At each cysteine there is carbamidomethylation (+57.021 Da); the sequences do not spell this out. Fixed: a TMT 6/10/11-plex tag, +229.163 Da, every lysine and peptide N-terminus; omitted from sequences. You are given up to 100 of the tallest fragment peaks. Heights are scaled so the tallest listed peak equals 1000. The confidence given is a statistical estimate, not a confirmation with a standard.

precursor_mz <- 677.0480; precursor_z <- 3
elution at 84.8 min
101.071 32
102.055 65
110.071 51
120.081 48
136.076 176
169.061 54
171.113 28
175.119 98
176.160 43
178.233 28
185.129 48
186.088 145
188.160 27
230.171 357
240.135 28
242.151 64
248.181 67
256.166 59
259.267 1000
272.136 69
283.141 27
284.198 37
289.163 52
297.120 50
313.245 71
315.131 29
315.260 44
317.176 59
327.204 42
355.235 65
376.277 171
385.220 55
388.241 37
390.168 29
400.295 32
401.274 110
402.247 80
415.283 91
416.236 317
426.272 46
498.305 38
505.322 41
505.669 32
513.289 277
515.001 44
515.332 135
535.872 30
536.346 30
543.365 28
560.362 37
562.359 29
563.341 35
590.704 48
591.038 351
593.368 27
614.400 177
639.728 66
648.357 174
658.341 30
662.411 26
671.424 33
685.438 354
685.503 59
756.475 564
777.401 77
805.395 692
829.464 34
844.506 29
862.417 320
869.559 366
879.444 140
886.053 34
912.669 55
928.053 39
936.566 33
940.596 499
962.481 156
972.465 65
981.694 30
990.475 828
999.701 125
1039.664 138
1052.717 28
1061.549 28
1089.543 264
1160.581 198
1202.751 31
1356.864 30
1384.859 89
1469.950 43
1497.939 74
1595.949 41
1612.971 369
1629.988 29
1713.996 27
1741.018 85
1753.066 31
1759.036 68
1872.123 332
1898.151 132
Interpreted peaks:
- y1, 175.119
- y2, 289.163
- y3, 402.247
- y4, 515.332
- y5, 614.400
- y6, 685.438
- y7, 756.475
- y8, 869.559
- y9, 940.596
- y10, 1039.664
- b2, 416.236
- b3, 513.289
- b5, 805.395
- b6, 862.417
- b7, 990.475
- b8, 1089.543
- b9, 1160.581
- y2-NH3, 272.136
- y3-NH3, 385.220
- y4-NH3, 498.305
- b4-H2O, 658.341
- b7-H2O, 972.465
- a2, 388.241
- a5, 777.401
- a7, 962.481
- a8, 1061.549
- int VA, 171.113
- int AI, 185.129
- int GQ, 186.088
- int AAV, 242.151
- int AIA, 256.166
- int VAI, 284.198
- int EGQ-H2O, 297.120
- int EGQ, 315.131
- int AIAA, 327.204
- int VAIA, 355.235
- int EPY, 390.168
- Imm-Q, 101.071
- Imm-E, 102.055
- Imm-Y, 136.076
- whole tag, 230.171
Top candidate: GEPYEGQVAIAAVILNR 0.99
PTMs: only the fixed ones; Precursor error: +0.7 ppm; Explained intensity: 59%; Observed mass: 2028.122 Da; Order not shown by the fragments: G1-E2, Y4-E5

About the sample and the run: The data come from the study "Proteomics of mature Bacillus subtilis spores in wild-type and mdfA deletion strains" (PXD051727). The material is from Bacillus subtilis PY79. The sample: strain: PY79; material: mature spores; extract: high pH reversed-phase peptide fraction; fraction: 5. Digestion: trypsin. These spectra were measured on Orbitrap Fusion.